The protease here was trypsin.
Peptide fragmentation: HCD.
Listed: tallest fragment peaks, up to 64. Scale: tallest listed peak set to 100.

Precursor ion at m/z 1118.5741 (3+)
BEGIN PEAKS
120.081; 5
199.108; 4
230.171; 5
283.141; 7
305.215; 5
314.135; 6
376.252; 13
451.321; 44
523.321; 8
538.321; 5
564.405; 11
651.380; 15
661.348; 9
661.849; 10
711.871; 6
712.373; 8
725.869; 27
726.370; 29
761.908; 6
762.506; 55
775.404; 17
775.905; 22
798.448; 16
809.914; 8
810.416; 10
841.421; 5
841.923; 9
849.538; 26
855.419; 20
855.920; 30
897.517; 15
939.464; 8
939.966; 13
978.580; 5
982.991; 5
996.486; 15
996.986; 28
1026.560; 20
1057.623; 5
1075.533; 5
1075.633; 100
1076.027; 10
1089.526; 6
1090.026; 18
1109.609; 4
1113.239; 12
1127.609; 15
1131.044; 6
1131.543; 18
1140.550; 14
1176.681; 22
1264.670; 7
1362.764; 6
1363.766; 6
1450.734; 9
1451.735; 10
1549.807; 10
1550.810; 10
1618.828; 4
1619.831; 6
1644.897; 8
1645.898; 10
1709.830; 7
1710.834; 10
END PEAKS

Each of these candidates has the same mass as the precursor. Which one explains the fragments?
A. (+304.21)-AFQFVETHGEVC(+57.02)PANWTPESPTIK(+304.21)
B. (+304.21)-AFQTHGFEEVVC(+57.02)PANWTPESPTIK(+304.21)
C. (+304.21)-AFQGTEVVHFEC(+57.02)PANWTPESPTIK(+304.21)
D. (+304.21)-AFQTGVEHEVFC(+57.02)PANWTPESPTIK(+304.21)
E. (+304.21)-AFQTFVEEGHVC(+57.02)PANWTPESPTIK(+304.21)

A fits best. A count of matched b and y ions gives 28 for A, 22 for B, 20 for C, 20 for D and 23 for E.

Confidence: firm, 99%
Peak annotations:
451.32 → y1
564.41 → y2
762.51 → y4
849.54 → y5
978.58 → y6
1075.63 → y7
538.32 → y7²⁺
1176.68 → y8
1362.76 → y9
1644.90 → y12
376.25 → b1
523.32 → b2
651.38 → b3
798.45 → b4
897.52 → b5
1026.56 → b6
1127.61 → b7
1264.67 → b8
661.35 → b9²⁺
1450.73 → b10
725.87 → b10²⁺
1549.81 → b11
775.40 → b11²⁺
1709.83 → b12
855.42 → b12²⁺
939.46 → b14²⁺
996.49 → b15²⁺
1089.53 → b16²⁺
1057.62 → y7-H2O
1131.04 → b17-H2O²⁺
1131.54 → b17-NH3²⁺
199.11 → int(TP)
283.14 → int(PAN)
314.14 → int(PES)
120.08 → Imm-F
305.22 → cleaved tag
661.85 → b9²⁺ isotope
726.37 → b10²⁺ isotope
775.91 → b11²⁺ isotope
855.92 → b12²⁺ isotope
939.97 → b14²⁺ isotope
996.99 → b15²⁺ isotope
1363.77 → y9 isotope
1451.74 → b10 isotope
1550.81 → b11 isotope
1645.90 → y12 isotope
1710.83 → b12 isotope